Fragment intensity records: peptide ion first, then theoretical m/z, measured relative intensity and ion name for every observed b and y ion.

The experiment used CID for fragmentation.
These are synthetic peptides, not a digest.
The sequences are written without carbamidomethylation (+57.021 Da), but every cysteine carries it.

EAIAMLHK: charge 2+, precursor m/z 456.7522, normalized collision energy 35
	147.113 ... 11 = y1
	201.087 ... 22 = b2
	264.652 ... 1 = y4^2
	284.172 ... 15 = y2
	300.170 ... 10 = y5^2
	314.171 ... 9 = b3
	356.712 ... 38 = y6^2
	383.699 ... 1 = b7^2
	385.208 ... 3 = b4
	392.231 ... 13 = y7^2
	397.256 ... 40 = y3
	516.249 ... 3 = b5
	528.296 ... 55 = y4
	599.333 ... 100 = y5
	629.333 ... 3 = b6
	712.417 ... 40 = y6
	766.392 ... 17 = b7
	783.455 ... 2 = y7

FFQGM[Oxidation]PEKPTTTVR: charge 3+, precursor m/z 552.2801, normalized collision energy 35
	175.119 ... 1 = y1
	188.121 ... 1 = y3^2
	274.187 ... 1 = y2
	289.169 ... 1 = y5^2
	295.144 ... 10 = b2
	337.695 ... 3 = y6^2
	375.235 ... 1 = y3
	401.743 ... 3 = y7^2
	423.203 ... 5 = b3
	466.264 ... 1 = y8^2
	476.283 ... 1 = y4
	480.224 ... 1 = b4
	491.229 ... 1 = b8^2
	514.790 ... 14 = y9^2
	577.330 ... 1 = y5
	588.308 ... 2 = y10^2
	590.279 ... 1 = b10^2
	616.819 ... 25 = y11^2
	627.260 ... 4 = b5
	640.803 ... 2 = b11^2
	674.383 ... 9 = y6
	680.848 ... 100 = y12^2
	691.326 ... 1 = b12^2
	724.312 ... 1 = b6
	740.861 ... 1 = b13^2
	754.382 ... 12 = y13^2
	802.478 ... 1 = y7
	853.355 ... 2 = b7
	931.521 ... 1 = y8
	981.450 ... 1 = b8
	1028.573 ... 1 = y9
	1078.503 ... 1 = b9
	1179.550 ... 1 = b10

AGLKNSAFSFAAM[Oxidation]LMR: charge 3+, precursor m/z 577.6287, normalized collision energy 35
	175.119 ... 11 = y1
	242.150 ... 6 = b3
	286.164 ... 2 = b6^2
	306.159 ... 48 = y2
	319.162 ... 6 = y5^2
	354.680 ... 14 = y6^2
	370.245 ... 2 = b4
	395.216 ... 7 = b8^2
	419.243 ... 20 = y3
	428.214 ... 21 = y7^2
	438.732 ... 9 = b9^2
	471.730 ... 20 = y8^2
	484.288 ... 7 = b5
	512.267 ... 36 = b10^2
	545.265 ... 30 = y9^2
	547.785 ... 83 = b11^2
	566.279 ... 65 = y4
	571.320 ... 55 = b6
	580.783 ... 1 = y10^2
	583.304 ... 5 = b12^2
	624.299 ... 7 = y11^2
	637.316 ... 75 = y5
	642.357 ... 20 = b7
	656.821 ... 15 = b13^2
	681.321 ... 14 = y12^2
	708.353 ... 82 = y6
	713.363 ... 100 = b14^2
	745.368 ... 15 = y13^2
	778.884 ... 83 = b15^2
	789.425 ... 18 = b8
	801.910 ... 12 = y14^2
	830.421 ... 2 = y15^2
	855.422 ... 9 = y7
	876.457 ... 11 = b9
	942.454 ... 9 = y8
	1023.526 ... 8 = b10
	1089.522 ... 1 = y9
	1094.563 ... 2 = b11
	1160.559 ... 1 = y10

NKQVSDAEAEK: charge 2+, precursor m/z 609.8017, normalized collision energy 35
	243.145 ... 19 = b2
	279.156 ... 1 = b5^2
	331.653 ... 1 = y6^2
	336.669 ... 4 = b6^2
	347.193 ... 10 = y3
	371.204 ... 20 = b3
	372.188 ... 11 = b7^2
	470.272 ... 15 = b4
	476.235 ... 4 = y4
	536.749 ... 8 = b10^2
	547.272 ... 29 = y5
	552.780 ... 14 = y10^2
	557.304 ... 19 = b5
	662.299 ... 14 = y6
	672.331 ... 7 = b6
	743.368 ... 6 = b7
	749.331 ... 70 = y7
	848.400 ... 100 = y8
	872.411 ... 3 = b8
	943.448 ... 4 = b9
	976.458 ... 67 = y9
	1072.491 ... 16 = b10